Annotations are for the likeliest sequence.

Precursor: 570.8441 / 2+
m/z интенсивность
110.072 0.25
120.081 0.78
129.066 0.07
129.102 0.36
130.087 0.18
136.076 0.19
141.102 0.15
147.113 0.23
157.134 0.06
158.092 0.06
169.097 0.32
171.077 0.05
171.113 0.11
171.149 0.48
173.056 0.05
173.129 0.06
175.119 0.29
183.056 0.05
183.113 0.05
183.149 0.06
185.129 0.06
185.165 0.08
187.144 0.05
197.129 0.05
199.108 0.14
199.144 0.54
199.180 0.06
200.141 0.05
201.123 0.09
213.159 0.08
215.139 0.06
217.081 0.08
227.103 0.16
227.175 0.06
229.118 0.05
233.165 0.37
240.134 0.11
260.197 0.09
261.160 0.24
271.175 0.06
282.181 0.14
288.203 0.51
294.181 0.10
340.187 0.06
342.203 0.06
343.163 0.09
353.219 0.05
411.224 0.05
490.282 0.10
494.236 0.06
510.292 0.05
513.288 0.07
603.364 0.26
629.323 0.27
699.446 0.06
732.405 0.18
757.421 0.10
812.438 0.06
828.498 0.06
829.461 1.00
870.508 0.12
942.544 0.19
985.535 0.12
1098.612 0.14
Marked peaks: y1-NH3 (158.092); a2 (171.149); y1 (175.119); b2 (199.144); y2-NH3 (271.175); y2 (288.203); internal LPE (340.187); internal PELA (411.224); y4 (490.282); y5 (603.364); y6 (732.405); y7-NH3 (812.438); y7 (829.461); y8 (942.544)
Proposed sequence: VVLPELAMLR
Posterior probability: 60%
Alternative assignments: VVLPELAMIR (40%)
Measured neutral mass: 1139.674 Da

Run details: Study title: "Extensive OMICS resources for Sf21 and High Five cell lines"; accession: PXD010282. Species in the dataset: Spodoptera frugiperda and Trichoplusia ni. The sample: strain: Sf21; material: cells; extract: tryptic peptides, high pH reversed-phase prefractionated; method: MaxQuant Andromeda peak list, HCD FTMS. Proteins were subjected to digestion with trypsin. Where isotope peaks gave a fragment's charge, it was converted to its singly charged m/z.